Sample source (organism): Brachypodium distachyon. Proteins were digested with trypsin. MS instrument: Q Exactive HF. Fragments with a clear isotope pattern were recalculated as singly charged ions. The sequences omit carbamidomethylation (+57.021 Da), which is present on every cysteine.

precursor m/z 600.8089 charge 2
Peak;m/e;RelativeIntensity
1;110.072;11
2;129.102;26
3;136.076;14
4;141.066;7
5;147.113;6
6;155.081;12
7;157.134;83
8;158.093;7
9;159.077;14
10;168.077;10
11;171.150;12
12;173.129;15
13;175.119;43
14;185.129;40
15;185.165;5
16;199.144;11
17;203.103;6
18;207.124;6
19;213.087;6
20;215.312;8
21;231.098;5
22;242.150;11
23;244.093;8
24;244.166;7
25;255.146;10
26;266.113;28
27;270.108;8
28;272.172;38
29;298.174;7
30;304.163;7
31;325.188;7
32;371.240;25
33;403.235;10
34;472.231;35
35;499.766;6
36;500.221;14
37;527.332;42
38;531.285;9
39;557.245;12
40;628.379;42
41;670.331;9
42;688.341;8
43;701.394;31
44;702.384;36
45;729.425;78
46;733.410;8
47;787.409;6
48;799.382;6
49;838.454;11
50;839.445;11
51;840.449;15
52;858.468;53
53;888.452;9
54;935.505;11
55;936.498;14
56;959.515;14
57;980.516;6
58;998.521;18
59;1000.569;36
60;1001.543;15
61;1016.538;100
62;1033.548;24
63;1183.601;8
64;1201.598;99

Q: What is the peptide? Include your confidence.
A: DAGVT(fo)VVESPAK
Assignment confidence: 90%
Other contenders: n/a

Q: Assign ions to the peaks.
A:
* 147.113 = y1
* 531.285 = y5
* 729.425 = y7
* 858.468 = y8
* 244.093 = b3
* 670.331 = b7
* 799.382 = b8
* 129.102 = y1-H2O
* 298.174 = y3-NH3
* 840.449 = y8-H2O
* 159.077 = a2

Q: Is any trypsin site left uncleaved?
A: There are none.

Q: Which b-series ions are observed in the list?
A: b3, b7 and b8.

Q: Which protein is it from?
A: Succinate--CoA ligase [ADP-forming] subunit alpha, mitochondrial (LOC100843332, I1GT20), residues 300 to 311.

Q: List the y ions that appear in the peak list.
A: y1, y5, y7 and y8.